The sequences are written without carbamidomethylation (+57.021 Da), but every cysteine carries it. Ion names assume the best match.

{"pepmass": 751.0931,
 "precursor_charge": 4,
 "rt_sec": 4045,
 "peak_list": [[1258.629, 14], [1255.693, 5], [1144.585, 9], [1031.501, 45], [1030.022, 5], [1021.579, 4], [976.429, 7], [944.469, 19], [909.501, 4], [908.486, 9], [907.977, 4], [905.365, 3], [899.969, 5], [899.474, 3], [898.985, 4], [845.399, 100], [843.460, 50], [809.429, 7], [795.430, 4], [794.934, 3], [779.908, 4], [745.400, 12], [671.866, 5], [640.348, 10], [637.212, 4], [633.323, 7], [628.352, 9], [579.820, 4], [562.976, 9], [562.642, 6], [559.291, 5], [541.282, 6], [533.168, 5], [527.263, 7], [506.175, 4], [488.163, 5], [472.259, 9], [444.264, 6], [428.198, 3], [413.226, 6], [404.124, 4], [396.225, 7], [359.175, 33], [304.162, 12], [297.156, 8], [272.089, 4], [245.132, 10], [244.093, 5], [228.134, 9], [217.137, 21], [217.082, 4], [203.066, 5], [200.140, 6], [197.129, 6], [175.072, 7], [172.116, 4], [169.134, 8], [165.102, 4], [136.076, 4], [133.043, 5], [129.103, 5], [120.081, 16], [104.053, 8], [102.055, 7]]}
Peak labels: imm(E) 102.06 | imm(M) 104.05 | imm(F) 120.08 | y1-H2O 129.10 | imm(C(cam)) 133.04 | a2 175.07 | b2 203.07 | b3-H2O 272.09 | int CDQ 404.12 | b5-H2O 488.16 | b5 506.18 | int CDQE 533.17 | y15^3 562.64 | y15^3 13C 562.98 | y10^2 579.82 | y11^2 628.35 | b6 637.21 | y12^2 671.87 | y13^2 745.40 | y14^2 794.93 | y14^2 13C 795.43 | y7 809.43 | y15^2 843.46 | y16-H2O^2 898.99 | y16-NH3^2 899.47 | y16-NH3^2 13C 899.97 | y16^2 907.98 | y8 908.49 | y9 1021.58 | y11 1255.69
Top hit: DSSSEMFCDQEPVFSPHLVSQGSFRK (high, 99%)
Mods: only the fixed ones; Protein: Protein Jade-3 (JADE3, Q92613); Location: 681-706; Taxon: Homo sapiens; Neutral mass: 3000.343 Da

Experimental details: Organism of origin: Homo sapiens. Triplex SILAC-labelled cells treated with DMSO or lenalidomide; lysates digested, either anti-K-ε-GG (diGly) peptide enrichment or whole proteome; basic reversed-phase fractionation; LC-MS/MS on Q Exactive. Conditions of this sample: extract: whole proteome; method: triplex SILAC (light/medium/heavy), basic reversed-phase fractionation, Q Exactive; silac mix: light DMSO, medium lenalidomide 1 uM, heavy lenalidomide 10 uM; fraction: 08. The sample was digested using trypsin. Method used for fragmentation: HCD.